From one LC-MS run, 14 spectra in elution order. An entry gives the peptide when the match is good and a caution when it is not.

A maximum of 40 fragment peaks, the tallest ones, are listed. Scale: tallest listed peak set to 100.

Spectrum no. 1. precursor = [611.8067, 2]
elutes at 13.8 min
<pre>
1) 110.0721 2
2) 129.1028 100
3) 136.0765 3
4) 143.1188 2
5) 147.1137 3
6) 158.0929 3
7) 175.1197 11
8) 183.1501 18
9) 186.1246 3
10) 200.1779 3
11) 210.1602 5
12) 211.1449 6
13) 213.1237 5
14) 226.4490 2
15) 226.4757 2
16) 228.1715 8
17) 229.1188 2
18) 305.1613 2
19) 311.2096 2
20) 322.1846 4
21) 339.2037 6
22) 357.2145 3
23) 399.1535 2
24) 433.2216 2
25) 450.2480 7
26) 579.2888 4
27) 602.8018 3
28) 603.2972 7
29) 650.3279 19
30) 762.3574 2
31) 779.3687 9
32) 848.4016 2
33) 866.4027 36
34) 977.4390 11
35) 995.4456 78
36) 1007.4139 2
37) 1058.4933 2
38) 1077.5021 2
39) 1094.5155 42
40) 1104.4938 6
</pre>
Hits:
  KVESEAEQFR (near certain)
Peak annotations:
995.4456  y(8)
1094.5155  y(9)
866.4027  y(7)
650.3279  y(5)
175.1197  y(1)
977.4390  y(8)-H2O
779.3687  y(6)
228.1715  b(2)
450.2480  y(3)
603.2972  prec-NH3++
339.2037  b(3)-H2O
211.1449  b(2)-NH3
210.1602  b(2)-H2O
579.2888  y(4)
322.1846  y(2)
357.2145  b(3)
200.1779  a(2)
602.8018  prec-H2O++
158.0929  y(1)-NH3
305.1613  y(2)-NH3
433.2216  y(3)-NH3
229.1188  int. VE

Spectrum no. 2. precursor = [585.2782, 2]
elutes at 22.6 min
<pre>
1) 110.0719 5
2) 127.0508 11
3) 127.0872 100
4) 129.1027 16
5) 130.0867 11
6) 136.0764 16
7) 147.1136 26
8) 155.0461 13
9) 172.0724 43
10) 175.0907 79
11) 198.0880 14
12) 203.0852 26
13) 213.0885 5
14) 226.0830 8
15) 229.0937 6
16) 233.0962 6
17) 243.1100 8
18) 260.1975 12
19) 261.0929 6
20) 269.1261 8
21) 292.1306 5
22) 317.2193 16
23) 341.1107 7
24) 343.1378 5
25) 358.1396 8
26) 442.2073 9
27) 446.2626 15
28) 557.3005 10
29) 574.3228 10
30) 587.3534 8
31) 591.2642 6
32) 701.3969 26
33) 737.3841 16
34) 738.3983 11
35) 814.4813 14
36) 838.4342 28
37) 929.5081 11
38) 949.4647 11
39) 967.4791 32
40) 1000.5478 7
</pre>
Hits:
  AMETYQEGLK (near certain)
Peak annotations:
175.0907  a(2)
967.4791  y(8)
838.4342  y(7)
147.1136  y(1)
203.0852  b(2)
129.1027  y(1)-H2O
317.2193  y(3)
737.3841  y(6)
136.0764  Imm-Y
446.2626  y(4)
260.1975  y(2)
949.4647  y(8)-H2O
130.0867  y(1)-NH3
574.3228  y(5)
557.3005  y(5)-NH3
233.0962  int. ME-CO
261.0929  int. ME
292.1306  int. YQ

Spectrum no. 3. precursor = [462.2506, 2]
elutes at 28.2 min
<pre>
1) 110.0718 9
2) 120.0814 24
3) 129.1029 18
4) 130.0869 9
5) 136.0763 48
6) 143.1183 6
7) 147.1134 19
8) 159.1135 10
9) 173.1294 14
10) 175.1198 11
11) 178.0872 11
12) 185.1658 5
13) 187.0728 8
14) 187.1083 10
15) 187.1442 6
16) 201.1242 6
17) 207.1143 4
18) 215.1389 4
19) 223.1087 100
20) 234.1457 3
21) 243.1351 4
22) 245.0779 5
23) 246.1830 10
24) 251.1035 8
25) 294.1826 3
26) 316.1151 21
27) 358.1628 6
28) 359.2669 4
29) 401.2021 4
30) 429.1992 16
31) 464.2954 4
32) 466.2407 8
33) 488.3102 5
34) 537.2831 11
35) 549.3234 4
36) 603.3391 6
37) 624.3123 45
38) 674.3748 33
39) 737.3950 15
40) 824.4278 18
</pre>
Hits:
  VSISAGSFR (near certain)
Peak annotations:
624.3123  y(6)
120.0814  Imm-F
824.4278  y(8)
737.3950  y(7)
537.2831  y(5)
175.1198  y(1)
159.1135  a(2)
187.1083  b(2)
466.2407  y(4)

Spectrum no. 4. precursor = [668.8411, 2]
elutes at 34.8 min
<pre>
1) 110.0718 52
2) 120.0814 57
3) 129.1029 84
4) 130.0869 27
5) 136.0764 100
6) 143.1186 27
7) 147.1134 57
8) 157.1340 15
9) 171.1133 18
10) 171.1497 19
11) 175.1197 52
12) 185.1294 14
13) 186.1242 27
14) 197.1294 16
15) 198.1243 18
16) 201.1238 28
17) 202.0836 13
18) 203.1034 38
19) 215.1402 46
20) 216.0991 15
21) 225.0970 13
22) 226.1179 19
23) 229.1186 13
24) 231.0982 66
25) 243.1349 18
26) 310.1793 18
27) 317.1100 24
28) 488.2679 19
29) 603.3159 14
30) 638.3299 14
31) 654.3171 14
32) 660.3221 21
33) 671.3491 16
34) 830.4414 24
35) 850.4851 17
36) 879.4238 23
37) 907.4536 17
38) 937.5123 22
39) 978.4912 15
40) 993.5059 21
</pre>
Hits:
  TELYNLDNQVK (near certain)
Peak annotations:
136.0764  Imm-Y
129.1029  y(1)-H2O
231.0982  b(2)
147.1134  y(1)
203.1034  a(2)
130.0869  y(1)-NH3
830.4414  y(7)
993.5059  y(8)
603.3159  y(5)

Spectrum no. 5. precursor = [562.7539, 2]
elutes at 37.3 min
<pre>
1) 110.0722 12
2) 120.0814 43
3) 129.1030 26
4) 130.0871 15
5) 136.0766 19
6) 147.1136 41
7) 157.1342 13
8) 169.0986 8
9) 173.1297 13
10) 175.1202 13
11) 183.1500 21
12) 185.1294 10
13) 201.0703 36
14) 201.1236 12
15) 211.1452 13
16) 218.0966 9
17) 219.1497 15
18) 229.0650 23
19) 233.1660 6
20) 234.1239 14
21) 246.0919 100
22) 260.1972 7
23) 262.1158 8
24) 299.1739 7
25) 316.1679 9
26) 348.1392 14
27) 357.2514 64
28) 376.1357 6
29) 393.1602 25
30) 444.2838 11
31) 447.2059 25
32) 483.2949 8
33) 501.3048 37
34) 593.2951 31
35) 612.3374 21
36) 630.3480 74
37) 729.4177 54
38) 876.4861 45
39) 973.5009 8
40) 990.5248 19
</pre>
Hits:
  EEIGYDGWR (toss-up)
Peak annotations:
136.0766  Imm-Y
175.1202  y(1)

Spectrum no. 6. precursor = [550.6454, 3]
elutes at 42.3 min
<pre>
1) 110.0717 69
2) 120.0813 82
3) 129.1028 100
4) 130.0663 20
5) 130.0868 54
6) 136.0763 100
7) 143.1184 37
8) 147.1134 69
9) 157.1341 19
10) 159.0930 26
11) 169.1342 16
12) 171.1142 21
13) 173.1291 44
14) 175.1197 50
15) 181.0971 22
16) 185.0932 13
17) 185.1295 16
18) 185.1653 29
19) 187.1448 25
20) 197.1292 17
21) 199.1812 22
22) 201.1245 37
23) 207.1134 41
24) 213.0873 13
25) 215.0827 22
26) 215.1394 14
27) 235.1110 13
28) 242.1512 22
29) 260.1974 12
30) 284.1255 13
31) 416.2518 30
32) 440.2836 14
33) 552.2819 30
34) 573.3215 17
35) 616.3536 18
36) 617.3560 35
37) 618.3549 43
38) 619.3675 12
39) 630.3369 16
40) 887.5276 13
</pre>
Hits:
  AGLALAEHASSILPATK (very likely)
Peak annotations:
129.1028  y(1)-H2O
110.0717  Imm-H
147.1134  y(1)
130.0868  y(1)-NH3
416.2518  y(4)
242.1512  b(3)
887.5276  y(9)

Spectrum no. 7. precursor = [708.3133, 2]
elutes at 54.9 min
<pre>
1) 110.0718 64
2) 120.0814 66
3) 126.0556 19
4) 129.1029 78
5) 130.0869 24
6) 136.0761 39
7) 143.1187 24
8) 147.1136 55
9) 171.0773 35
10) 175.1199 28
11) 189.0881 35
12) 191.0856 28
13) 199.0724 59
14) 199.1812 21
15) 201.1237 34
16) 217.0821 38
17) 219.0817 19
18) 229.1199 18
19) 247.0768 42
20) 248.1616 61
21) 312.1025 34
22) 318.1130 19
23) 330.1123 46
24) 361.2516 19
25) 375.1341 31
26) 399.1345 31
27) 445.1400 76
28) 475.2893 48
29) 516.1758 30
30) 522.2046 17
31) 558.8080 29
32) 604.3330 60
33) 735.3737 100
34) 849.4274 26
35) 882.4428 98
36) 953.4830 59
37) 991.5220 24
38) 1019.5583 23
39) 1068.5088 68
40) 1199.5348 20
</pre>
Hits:
  ESMDAFMENITK (near certain)
Peak annotations:
735.3737  y(6)
882.4428  y(7)
129.1029  y(1)-H2O
445.1400  b(4)-H2O
1068.5088  y(9)
120.0814  Imm-F
248.1616  y(2)
604.3330  y(5)
199.0724  b(2)-H2O
953.4830  y(8)
147.1136  y(1)
475.2893  y(4)
330.1123  b(3)-H2O
247.0768  int. MD
217.0821  b(2)
189.0881  a(2)
375.1341  int. MEN
516.1758  b(5)-H2O
191.0856  int. SM-CO
130.0869  y(1)-NH3
318.1130  int. MDA
219.0817  int. SM
522.2046  int. FMEN

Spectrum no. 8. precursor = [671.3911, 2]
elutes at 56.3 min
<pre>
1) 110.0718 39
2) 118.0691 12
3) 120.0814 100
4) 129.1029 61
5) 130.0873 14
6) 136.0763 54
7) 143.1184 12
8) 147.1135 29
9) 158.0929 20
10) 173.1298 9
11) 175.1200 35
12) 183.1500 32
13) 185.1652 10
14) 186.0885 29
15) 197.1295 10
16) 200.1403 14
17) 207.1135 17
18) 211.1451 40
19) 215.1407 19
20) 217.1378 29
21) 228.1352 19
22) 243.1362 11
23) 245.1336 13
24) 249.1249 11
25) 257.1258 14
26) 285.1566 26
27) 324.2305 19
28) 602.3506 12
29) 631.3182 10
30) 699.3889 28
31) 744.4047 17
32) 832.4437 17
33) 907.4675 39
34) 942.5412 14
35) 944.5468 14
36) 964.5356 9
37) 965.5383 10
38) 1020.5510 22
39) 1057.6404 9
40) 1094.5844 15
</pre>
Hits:
  NAVITLQGVLEGK (very likely)
Peak annotations:
129.1029  y(1)-H2O
186.0885  b(2)
147.1135  y(1)
285.1566  b(3)
158.0929  a(2)
130.0873  y(1)-NH3
944.5468  y(9)
602.3506  y(6)
1057.6404  y(10)

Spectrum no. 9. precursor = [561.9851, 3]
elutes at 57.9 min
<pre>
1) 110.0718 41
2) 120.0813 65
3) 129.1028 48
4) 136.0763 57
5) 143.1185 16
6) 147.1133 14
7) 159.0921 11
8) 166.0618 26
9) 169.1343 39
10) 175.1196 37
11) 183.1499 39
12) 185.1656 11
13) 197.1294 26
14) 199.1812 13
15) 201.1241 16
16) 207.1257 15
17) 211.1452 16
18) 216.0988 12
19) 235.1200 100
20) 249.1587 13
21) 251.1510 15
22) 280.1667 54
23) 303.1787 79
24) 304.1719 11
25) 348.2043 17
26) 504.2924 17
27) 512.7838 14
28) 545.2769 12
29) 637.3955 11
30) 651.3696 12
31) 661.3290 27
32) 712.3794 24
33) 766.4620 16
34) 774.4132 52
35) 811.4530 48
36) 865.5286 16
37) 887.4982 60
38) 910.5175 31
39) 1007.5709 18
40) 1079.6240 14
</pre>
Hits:
  LSQYLDVVELHLVR (very likely)
Peak annotations:
136.0763  Imm-Y
110.0718  Imm-H
175.1196  y(1)
201.1241  b(2)
865.5286  y(7)
766.4620  y(6)
1079.6240  y(9)

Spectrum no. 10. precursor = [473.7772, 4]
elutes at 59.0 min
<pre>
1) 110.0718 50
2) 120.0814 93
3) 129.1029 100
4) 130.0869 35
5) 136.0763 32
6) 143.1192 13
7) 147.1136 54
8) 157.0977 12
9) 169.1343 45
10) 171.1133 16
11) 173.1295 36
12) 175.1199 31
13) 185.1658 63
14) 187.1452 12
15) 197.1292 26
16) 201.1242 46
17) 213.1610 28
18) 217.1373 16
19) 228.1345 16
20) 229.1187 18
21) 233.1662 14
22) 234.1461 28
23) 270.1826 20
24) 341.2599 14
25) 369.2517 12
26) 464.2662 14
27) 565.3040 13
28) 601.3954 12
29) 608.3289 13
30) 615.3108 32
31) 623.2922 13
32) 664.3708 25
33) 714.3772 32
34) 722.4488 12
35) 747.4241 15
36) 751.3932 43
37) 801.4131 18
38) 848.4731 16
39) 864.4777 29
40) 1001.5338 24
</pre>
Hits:
  LVGVPVINVHIWFDRK (near certain)
Peak annotations:
129.1029  y(1)-H2O
120.0814  Imm-F
185.1658  a(2)
147.1136  y(1)
110.0718  Imm-H
169.1343  int. VP-CO
751.3932  y(5)
130.0869  y(1)-NH3
864.4777  y(6)
213.1610  b(2)
197.1292  int. VP
664.3708  y(10)++
1001.5338  y(7)
270.1826  b(3)
228.1345  int. IN
464.2662  int. INVH
369.2517  b(4)
157.0977  int. VG

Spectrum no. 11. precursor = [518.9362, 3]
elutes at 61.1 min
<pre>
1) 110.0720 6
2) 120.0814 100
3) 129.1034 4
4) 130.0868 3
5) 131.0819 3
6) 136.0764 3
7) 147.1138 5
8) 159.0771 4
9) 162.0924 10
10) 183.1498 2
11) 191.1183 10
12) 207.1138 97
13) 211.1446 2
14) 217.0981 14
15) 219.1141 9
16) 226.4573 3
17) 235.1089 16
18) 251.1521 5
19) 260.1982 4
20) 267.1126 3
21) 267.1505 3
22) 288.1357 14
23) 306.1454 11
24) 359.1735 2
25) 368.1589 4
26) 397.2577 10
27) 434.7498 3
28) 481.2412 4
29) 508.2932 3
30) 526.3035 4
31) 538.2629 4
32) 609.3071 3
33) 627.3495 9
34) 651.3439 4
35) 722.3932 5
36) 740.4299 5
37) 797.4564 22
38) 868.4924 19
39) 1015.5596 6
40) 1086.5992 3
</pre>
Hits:
  SFFSAFAGLTEHIK (near certain)
Peak annotations:
120.0814  Imm-F
207.1138  a(2)
797.4564  y(7)
868.4924  y(8)
235.1089  b(2)
288.1357  int. FSA-H2O
217.0981  b(2)-H2O
306.1454  int. FSA
191.1183  int. AF-CO
397.2577  y(3)
627.3495  y(5)
219.1141  int. AF
1015.5596  y(9)
110.0720  Imm-H
147.1138  y(1)
251.1521  int. HI
740.4299  y(6)
526.3035  y(4)
368.1589  int. TEH
260.1982  y(2)
159.0771  int. SA
129.1034  y(1)-H2O
481.2412  int. LTEH
508.2932  y(4)-H2O
267.1126  int. EH
1086.5992  y(10)
130.0868  y(1)-NH3
131.0819  int. SA-CO
434.7498  y(8)++

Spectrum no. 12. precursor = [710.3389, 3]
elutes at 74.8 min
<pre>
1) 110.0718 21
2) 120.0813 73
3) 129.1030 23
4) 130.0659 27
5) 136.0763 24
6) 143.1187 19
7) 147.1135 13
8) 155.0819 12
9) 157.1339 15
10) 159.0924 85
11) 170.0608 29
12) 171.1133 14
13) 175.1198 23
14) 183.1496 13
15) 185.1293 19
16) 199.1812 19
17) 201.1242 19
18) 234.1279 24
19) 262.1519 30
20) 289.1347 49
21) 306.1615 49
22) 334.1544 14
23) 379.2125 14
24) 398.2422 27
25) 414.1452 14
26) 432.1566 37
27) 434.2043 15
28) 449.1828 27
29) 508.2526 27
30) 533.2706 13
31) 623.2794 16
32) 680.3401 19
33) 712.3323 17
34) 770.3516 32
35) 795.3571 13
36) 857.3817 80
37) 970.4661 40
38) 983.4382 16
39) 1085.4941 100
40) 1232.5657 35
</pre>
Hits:
  GILGFTEDDVVSTDFVGDSR (very likely)
Peak annotations:
120.0813  Imm-F
262.1519  y(2)
175.1198  y(1)
680.3401  y(6)
143.1187  a(2)
983.4382  y(9)
434.2043  y(4)
171.1133  b(2)
533.2706  y(5)
Likely interfering peptide: WFDISFDEFGR [z=2] - b(2) 334.1544, y(3) 379.2125, b(3) 449.1828, y(4) 508.2526, y(5) 623.2794, y(6) 770.3516, y(7) 857.3817, y(8) 970.4661, y(9) 1085.4941, y(10) 1232.5657

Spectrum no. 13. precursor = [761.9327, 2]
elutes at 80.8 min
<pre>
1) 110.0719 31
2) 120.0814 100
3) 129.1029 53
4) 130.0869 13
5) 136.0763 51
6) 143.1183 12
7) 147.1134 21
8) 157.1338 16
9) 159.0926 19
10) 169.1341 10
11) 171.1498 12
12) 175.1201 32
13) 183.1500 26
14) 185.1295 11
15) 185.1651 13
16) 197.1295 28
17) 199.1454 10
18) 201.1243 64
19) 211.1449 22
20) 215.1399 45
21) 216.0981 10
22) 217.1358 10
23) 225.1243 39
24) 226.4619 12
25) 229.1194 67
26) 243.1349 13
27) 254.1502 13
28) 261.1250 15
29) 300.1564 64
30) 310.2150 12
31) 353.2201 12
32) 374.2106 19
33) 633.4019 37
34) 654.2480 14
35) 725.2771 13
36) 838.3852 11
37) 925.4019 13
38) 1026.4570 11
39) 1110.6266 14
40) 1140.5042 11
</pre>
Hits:
  DLALNSYLPYIIK (toss-up)
  DLALNSYLPYILK (toss-up)
Leucine and isoleucine cannot be told apart here.
Peak annotations for the leading candidate:
229.1194  b(2)
201.1243  a(2)
300.1564  b(3)
129.1029  y(1)-H2O
136.0763  Imm-Y
633.4019  y(5)
147.1134  y(1)
374.2106  int. YLP
1110.6266  y(9)
130.0869  y(1)-NH3

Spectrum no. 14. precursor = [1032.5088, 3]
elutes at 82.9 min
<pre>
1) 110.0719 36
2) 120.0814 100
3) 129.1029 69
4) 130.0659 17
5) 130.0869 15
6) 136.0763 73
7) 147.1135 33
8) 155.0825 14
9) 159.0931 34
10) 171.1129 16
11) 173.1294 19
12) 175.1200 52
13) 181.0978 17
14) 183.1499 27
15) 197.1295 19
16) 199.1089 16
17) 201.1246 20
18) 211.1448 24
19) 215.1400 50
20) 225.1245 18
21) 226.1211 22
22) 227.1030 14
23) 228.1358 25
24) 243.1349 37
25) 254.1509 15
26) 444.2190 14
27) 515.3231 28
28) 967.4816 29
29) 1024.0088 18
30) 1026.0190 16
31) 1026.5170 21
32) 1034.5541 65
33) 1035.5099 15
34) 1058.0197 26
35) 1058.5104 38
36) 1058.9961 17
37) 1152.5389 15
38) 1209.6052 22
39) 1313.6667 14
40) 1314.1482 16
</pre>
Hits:
  EIVQPTVVDPASFM[Oxidation]VWKDEAFEIWSR (toss-up)
Peak annotations:
120.0814  Imm-F
175.1200  y(1)
215.1400  a(2)
243.1349  b(2)
159.0931  Imm-W
1058.0197  y(17)++
1026.5170  prec-H2O+++
225.1245  b(2)-H2O
1152.5389  y(9)

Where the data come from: Proteolysis was carried out with trypsin. Ion dissociation was performed by HCD.